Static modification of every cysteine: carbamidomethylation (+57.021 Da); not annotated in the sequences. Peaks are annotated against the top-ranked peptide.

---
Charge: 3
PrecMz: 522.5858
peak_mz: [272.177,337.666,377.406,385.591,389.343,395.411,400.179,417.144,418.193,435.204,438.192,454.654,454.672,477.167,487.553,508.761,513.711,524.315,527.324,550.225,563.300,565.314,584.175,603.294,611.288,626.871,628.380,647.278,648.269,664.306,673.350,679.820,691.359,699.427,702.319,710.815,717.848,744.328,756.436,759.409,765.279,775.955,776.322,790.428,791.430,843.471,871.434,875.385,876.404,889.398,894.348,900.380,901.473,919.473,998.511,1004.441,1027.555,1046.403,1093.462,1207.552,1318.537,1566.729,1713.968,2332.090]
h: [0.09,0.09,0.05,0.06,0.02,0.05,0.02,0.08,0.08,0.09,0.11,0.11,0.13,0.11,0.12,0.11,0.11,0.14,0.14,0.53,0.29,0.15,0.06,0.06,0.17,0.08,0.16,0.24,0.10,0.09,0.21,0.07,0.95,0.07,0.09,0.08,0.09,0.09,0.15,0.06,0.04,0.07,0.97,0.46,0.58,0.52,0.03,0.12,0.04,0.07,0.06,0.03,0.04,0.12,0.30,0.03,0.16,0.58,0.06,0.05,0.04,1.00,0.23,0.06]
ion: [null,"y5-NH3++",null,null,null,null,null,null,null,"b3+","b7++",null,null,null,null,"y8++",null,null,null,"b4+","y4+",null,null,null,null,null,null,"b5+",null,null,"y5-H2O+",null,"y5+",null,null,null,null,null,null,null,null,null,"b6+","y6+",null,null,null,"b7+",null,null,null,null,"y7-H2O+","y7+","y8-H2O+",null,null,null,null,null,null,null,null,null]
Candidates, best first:
#1 RYDDPEVQK[Lactyl]DTK (tentative, 50%)
#2 RYDDPEVQKDTK[Lactyl] (speculative, 20%)
Observed mass: 1564.736 Da

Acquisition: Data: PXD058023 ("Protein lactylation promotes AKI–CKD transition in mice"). The biological source of the sample is Mus musculus. Sample details: material: kidney. Protein digestion was performed with trypsin. For these measurements the instrument was timsTOF Pro. These are deconvoluted peaks, so an ion of higher charge, the precursor included, can appear at its 1+ m/z.